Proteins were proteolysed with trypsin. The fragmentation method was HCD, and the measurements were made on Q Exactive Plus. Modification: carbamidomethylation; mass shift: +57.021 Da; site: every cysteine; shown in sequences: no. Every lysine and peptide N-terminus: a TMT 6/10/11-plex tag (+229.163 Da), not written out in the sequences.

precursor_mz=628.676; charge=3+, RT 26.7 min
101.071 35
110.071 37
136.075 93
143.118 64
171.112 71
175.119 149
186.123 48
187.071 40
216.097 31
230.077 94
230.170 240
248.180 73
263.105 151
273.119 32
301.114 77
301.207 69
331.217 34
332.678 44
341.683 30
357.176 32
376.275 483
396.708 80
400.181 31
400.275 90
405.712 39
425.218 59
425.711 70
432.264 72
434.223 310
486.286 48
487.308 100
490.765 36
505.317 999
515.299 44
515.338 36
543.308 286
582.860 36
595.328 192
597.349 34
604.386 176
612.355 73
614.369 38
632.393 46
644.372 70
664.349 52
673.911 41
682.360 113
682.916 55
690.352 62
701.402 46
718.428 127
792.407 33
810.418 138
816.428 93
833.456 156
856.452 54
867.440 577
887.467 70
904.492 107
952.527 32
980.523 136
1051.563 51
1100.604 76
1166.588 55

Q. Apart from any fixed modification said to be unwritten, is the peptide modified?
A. No modification to report.

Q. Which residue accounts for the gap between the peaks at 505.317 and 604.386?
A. The match is valine (V): gap 99.069, residue mass 99.068.

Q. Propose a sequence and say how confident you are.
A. TTYSQGLADNVEK
How sure: 0.99

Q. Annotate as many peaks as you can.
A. 101.071 [immonium Q], 136.075 [immonium Y], 143.118 [internal-GL-CO], 171.112 [internal-GL], 187.071 [internal-AD], 216.097 [internal-SQ], 230.077 [internal-DN], 230.170 [whole tag], 273.119 [internal-SQG], 301.114 [internal-ADN], 331.217 [b1], 357.176 [internal-GLAD], 376.275 [y1], 400.181 [internal-ADNV], 432.264 [b2], 487.308 [y2-H2O], 505.317 [y2], 595.328 [b3], 604.386 [y3], 664.349 [b4-H2O], 682.360 [b4], 701.402 [y4-NH3], 718.428 [y4], 792.407 [b5-H2O], 810.418 [b5], 816.428 [y5-NH3], 833.456 [y5], 867.440 [b6], 887.467 [y6-NH3], 904.492 [y6], 952.527 [a7], 980.523 [b7], 1051.563 [b8], 1166.588 [b9]

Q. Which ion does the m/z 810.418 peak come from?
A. The ion observed at m/z 810.418 is b5. It represents the first 5 residues (TTYSQ), charge 1+.

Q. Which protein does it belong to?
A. Branched-chain amino acid ABC transporter substrate-binding protein (DQK91_04950, A0A6P1ZNW6), residues 174 to 186.

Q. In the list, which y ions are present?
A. y1, y2, y3, y4, y5 and y6.